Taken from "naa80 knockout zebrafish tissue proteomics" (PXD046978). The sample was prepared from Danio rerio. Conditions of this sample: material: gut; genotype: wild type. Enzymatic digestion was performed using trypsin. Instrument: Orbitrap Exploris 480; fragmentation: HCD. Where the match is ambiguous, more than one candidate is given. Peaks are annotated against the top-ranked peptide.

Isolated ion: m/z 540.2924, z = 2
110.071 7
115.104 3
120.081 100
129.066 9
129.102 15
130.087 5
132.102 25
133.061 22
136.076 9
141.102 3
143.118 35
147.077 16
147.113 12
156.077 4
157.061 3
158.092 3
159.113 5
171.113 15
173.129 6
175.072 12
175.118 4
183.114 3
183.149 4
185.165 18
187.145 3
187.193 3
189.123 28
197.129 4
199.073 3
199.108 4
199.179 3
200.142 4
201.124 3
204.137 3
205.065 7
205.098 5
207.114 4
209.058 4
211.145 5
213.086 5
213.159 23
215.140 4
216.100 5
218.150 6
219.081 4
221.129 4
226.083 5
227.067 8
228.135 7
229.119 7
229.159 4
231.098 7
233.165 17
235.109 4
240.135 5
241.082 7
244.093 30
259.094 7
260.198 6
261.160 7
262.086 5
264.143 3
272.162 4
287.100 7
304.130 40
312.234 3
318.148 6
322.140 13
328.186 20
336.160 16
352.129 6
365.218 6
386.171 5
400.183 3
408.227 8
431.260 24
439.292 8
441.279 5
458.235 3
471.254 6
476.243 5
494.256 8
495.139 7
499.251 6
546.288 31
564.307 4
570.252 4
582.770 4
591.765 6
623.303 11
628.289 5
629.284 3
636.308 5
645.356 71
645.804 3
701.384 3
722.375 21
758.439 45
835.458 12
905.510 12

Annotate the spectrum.
imm F (120.081), y1-H2O (129.102), y1-NH3 (130.087), a2 (147.077), y1 (147.113), b2-H2O (157.061), b2 (175.072), y2 (260.198), internal-DGN (287.100), b3-H2O (304.130), b3 (322.140), internal-LVD (328.186), internal-DGNL (400.183), y4 (431.260), y5 (546.288), y6 (645.356), y7 (758.439), y8 (905.510)

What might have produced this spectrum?
SSFLVDGNLK, probability 99%

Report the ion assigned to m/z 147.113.
The identity of the m/z 147.113 peak is y1: the last residue (K), charge 1+.

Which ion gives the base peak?
The ion at m/z 120.081 is imm F, corresponding to the immonium ion of phenylalanine.

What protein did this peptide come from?
Amine oxidase (aoc2, A0A8M1N4I9), residues 485 to 494.